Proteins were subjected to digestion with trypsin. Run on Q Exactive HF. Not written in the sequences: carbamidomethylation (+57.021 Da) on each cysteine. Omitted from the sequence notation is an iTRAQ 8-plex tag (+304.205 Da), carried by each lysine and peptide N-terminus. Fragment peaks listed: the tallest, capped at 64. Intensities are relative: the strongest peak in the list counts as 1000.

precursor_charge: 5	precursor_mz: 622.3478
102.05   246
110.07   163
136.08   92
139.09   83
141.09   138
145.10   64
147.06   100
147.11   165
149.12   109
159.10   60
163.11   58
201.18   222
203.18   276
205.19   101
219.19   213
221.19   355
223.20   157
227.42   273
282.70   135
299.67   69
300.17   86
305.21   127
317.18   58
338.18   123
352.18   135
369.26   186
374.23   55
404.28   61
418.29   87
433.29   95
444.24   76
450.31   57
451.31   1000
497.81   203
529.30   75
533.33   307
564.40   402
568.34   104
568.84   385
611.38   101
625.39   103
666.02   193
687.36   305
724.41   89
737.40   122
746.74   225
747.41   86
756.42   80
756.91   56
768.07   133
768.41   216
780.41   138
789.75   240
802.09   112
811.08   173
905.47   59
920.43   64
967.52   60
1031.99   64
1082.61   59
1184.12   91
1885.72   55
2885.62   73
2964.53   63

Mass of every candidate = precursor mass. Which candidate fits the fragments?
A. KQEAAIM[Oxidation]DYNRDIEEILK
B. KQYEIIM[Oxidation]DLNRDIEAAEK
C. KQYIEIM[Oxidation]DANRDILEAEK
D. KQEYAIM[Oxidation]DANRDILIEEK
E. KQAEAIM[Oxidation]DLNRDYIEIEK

KQEAAIM[Oxidation]DYNRDIEEILK, choice A. How many b and y ions match? 13 for A, 3 for B, 3 for C, 5 for D and 7 for E.

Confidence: 99%
Peak assignments: 102.05 [Imm-E], 136.08 [Imm-Y], 282.70 [y2^2], 305.21 [intact tag], 369.26 [b1^2], 433.29 [b2^2], 451.31 [y1], 497.81 [b3^2], 533.33 [b4^2], 564.40 [y2], 568.84 [b5^2], 625.39 [b6^2], 687.36 [b12^3], 747.41 [b8-H2O^2], 756.42 [b8^2], 768.07 [b14^3], 768.41 [b14^3 isotope], 811.08 [b15^3]